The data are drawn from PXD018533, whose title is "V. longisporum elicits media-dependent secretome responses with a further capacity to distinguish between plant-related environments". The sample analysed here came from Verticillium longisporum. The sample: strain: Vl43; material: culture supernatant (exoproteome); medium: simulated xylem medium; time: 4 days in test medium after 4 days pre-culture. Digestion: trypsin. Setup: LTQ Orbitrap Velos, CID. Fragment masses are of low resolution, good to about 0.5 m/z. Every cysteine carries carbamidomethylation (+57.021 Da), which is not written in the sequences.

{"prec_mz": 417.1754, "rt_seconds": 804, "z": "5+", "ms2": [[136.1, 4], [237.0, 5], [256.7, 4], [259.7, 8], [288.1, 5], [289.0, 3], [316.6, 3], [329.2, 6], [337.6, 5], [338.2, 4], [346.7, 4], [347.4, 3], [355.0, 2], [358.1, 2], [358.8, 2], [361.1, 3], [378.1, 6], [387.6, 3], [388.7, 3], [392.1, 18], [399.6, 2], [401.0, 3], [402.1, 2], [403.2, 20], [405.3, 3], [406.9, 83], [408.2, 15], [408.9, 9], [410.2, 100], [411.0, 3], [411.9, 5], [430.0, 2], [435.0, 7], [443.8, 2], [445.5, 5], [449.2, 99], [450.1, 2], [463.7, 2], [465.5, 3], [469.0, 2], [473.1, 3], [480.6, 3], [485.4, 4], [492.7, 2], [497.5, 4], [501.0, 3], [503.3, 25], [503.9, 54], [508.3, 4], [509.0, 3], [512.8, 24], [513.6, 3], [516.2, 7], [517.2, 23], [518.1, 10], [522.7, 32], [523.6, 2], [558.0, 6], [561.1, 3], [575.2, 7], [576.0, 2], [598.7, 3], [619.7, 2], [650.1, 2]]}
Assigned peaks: 403.2 [y3 +QQK], 449.2 [y11^3+], 503.3 [y12^3+ +Y], 575.2 [b5], 259.7 [y4^2+ or b4^2+], 522.7 [y13^3+ or b13^3+], 136.1 [immonium Y], 576.0 [b5 isotope]
Peptide: QCNDGYSHHDVHNDQQK (0.99)
Chemical formula: C83H120N30O32S
Calculated mass: 2080.8406 Da
Error: +0.0 ppm
Share of listed intensity explained: 28%
Cleavages seen: 3 of 16
Measured neutral mass: 2080.841 Da